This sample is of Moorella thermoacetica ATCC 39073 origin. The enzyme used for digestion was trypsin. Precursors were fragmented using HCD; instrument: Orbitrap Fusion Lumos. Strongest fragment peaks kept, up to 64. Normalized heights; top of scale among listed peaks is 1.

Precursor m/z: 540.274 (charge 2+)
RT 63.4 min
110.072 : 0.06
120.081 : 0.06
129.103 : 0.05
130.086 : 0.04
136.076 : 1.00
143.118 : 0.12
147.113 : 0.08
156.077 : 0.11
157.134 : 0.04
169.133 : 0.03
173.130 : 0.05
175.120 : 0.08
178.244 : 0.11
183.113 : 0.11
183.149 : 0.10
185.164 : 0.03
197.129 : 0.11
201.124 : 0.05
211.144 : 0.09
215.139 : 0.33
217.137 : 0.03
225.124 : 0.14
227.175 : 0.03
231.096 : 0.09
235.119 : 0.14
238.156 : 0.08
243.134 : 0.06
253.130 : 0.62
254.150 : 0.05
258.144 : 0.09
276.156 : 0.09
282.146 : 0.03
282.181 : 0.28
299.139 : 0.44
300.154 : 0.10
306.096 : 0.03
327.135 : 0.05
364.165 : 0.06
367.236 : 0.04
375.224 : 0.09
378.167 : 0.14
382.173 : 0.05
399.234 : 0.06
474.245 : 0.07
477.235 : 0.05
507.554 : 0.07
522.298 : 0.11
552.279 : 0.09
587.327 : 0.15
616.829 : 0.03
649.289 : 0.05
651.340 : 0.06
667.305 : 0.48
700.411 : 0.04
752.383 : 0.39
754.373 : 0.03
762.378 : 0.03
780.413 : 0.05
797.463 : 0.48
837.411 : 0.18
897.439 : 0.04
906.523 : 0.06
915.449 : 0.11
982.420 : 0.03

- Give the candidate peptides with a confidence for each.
  ELGLDGLEPH
P(correct): 0.99

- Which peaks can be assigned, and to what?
  imm H	110.072
y1	156.077
a2	215.139
b2-H2O	225.124
y2-H2O	235.119
b2	243.134
y2	253.130
b3-H2O	282.146
b3	300.154
y3-H2O	364.165
y3	382.173
y5	552.279
y6-H2O	649.289
y6	667.305
y7-H2O	762.378
y8	837.411